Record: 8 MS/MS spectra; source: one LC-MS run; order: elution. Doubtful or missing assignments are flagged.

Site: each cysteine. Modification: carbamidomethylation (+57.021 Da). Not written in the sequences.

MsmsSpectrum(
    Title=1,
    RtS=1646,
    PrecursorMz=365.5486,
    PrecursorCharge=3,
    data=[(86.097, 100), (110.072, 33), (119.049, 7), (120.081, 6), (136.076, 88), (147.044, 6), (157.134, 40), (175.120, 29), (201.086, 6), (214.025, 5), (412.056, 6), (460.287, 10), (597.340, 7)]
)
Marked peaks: 86.097: Imm-L/I, 157.134: a(2), 110.072: Imm-H, 175.120: y(1), 460.287: y(4), 597.340: y(5), 201.086: internal-EA
Plausible peptides:
  AIEALHTIAR, probability 0.90
Theoretical neutral mass: 1093.6244 Da
Error: -0.4 ppm
Measured neutral mass: 1093.624 Da

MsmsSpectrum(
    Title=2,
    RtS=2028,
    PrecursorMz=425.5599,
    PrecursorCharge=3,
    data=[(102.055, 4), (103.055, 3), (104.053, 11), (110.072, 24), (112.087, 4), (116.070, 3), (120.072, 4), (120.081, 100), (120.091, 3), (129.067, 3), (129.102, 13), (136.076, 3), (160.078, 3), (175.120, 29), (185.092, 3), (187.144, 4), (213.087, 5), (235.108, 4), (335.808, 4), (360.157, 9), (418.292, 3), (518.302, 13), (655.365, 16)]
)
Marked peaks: 120.081: Imm-F, 175.120: y(1), 110.072: Imm-H, 655.365: y(5), 518.302: y(4), 360.157: b(3), 213.087: internal-PD, 112.087: Imm-R-17, 185.092: internal-PD-28
Plausible peptides:
  FPDFIHSQKR, probability 0.90
Theoretical neutral mass: 1273.6568 Da
Error: +0.9 ppm
Measured neutral mass: 1273.658 Da

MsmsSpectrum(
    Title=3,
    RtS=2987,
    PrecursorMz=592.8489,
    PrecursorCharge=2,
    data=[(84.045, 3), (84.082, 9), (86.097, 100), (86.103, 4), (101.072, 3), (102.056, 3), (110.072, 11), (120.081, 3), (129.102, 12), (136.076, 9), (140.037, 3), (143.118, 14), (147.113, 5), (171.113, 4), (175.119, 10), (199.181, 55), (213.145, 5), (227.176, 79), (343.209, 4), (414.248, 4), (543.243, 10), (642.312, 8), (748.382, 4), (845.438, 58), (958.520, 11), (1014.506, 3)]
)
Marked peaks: 86.097: Imm-L/I, 227.176: b(2), 845.438: y(8), 199.181: a(2), 129.102: y(1)-18, 958.520: y(9), 543.243: internal-PTNTE, 84.082: Imm-K-17, 642.312: internal-PTNTEV, 147.113: y(1), 748.382: y(7), 102.056: Imm-E, 84.045: Imm-E-18
Plausible peptides:
  LLIPTNTEVGK, probability 0.90
Theoretical neutral mass: 1183.6812 Da
Error: +1.7 ppm
Measured neutral mass: 1183.683 Da

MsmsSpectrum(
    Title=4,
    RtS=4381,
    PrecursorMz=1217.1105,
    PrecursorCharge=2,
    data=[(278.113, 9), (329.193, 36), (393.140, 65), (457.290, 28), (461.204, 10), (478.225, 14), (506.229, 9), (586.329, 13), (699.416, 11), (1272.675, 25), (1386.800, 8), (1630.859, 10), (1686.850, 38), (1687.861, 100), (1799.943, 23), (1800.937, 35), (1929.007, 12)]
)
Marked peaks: 393.140: b(3), 1686.850: y(15), 329.193: y(3), 1800.937: y(16) M+1, 457.290: y(4), 1272.675: y(11), 1799.943: y(16), 586.329: y(5), 699.416: y(6), 278.113: b(2), 506.229: b(4)
Plausible peptides:
  YNDIQIGDEIETTELIEKPRG, probability 0.99
Theoretical neutral mass: 2432.2071 Da
Error: -0.3 ppm
Measured neutral mass: 2432.206 Da

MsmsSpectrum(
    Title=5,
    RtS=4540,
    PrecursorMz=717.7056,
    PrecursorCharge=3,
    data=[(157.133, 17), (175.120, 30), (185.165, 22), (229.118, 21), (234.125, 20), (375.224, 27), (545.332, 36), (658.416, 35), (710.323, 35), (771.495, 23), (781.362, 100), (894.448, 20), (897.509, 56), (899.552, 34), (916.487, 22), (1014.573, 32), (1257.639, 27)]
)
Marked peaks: 781.362: b(8), 545.332: y(5), 658.416: y(6), 710.323: b(7), 899.552: y(9), 1014.573: y(10), 375.224: y(3), 771.495: y(7), 229.118: internal-ID, 894.448: b(9)
Plausible peptides:
  LHEAMGAAIDQDGALIGIVEK, probability 0.90
Theoretical neutral mass: 2150.1042 Da
Error: -4.3 ppm
Measured neutral mass: 2150.095 Da

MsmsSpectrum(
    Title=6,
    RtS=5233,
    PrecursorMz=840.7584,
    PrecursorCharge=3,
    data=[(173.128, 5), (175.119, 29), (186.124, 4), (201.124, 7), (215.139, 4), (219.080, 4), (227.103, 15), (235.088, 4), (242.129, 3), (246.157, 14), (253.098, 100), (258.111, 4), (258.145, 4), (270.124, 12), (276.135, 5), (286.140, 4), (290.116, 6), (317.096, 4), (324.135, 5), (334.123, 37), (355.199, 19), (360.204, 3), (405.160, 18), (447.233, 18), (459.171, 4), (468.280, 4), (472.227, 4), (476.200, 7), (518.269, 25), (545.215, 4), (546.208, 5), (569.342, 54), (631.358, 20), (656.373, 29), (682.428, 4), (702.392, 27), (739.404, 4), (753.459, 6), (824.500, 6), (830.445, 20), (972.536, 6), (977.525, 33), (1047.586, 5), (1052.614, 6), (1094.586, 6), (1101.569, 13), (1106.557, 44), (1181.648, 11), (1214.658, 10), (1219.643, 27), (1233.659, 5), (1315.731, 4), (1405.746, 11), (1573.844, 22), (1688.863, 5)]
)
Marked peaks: 1106.557: y(10), 334.123: b(2), 977.525: y(9), 175.119: y(1), 1219.643: y(11), 702.392: y(7), 518.269: y(5), 1573.844: y(14), 830.445: y(8), 631.358: y(6), 355.199: internal-PEK, 405.160: b(3), 447.233: y(4), 227.103: internal-PE, 270.124: b(2)-64, 476.200: b(4), 201.124: internal-SL, 290.116: internal-M[Oxidation]AA, 276.135: internal-FQ, 173.128: internal-SL-28, 1688.863: y(15), 219.080: internal-M[Oxidation]A, 258.145: internal-EK, 468.280: internal-PEKI, 545.215: b(5)-18, 360.204: y(3)
Plausible peptides:
  WM[Oxidation]AASLGVDPEKIEFQAIASANR, probability 0.99
Theoretical neutral mass: 2519.2479 Da
Error: +2.2 ppm
Measured neutral mass: 2519.253 Da

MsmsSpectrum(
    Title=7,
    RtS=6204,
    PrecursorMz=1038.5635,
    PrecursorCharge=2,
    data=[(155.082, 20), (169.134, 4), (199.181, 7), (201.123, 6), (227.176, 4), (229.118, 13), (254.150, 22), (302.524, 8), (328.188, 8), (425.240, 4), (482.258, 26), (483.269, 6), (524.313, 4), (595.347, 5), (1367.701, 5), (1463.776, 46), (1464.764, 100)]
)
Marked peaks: 1463.776: y(14), 482.258: b(5)-18, 229.118: b(2), 328.188: b(3), 201.123: a(2), 595.347: b(6)-18
Plausible peptides:
  DIVATLPPPASPAWEVLGSR, probability 0.60
Measured neutral mass: 2075.112 Da

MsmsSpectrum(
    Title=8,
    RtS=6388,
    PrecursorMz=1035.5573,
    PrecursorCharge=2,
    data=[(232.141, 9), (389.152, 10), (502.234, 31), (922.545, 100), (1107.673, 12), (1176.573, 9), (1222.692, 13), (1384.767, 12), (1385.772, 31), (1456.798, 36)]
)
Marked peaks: 922.545: y(9), 502.234: b(5), 1384.767: y(13), 389.152: internal-ADMA, 232.141: y(2)
Plausible peptides:
  IADMAIAYDALPPQIAALGR, probability 0.60
Measured neutral mass: 2069.100 Da

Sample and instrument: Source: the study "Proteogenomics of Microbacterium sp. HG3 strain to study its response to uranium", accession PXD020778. Organism: Microbacterium sp. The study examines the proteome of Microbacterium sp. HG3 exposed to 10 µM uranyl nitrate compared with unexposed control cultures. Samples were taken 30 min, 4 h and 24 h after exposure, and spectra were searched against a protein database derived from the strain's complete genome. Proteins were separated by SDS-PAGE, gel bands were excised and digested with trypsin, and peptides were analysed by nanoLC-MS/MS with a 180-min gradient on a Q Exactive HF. Conditions of this sample: strain: HG3. The peptides result from digestion with trypsin. The instrument was Q Exactive HF.